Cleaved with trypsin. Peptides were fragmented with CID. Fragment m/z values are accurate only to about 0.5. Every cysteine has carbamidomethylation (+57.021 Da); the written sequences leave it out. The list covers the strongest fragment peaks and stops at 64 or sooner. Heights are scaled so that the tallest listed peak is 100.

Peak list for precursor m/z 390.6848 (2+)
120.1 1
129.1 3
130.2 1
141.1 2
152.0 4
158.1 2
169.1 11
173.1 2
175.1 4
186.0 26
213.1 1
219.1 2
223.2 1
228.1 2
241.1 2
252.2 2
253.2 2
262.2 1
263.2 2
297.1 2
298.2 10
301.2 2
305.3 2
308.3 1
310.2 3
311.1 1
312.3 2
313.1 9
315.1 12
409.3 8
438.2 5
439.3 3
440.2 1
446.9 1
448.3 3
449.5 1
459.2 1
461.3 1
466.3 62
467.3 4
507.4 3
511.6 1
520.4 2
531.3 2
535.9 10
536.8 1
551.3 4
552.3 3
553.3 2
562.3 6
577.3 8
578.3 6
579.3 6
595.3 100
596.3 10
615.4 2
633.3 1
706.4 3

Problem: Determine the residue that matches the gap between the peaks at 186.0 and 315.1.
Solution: For a gap of 129.1, the match is glutamate (E), with residue mass 129.0.

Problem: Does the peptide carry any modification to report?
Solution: No, none to report.

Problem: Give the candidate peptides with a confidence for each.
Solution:
#1 GQEGSFR: confident, 99%

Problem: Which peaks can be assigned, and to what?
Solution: 175.1 = y1+, 409.3 = y3+, 466.3 = y4+, 595.3 = y5+, 186.0 = b2+, 315.1 = b3+, 448.3 = y4-H2O+, 577.3 = y5-H2O+, 706.4 = y6-NH3+, 169.1 = b2-NH3+, 298.2 = b3-NH3+ or y5++, 467.3 = y4+ M+1, 596.3 = y5+ M+1

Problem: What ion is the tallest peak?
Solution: That peak, m/z 595.3, is y5+: the last 5 residues (EGSFR), charge 1+.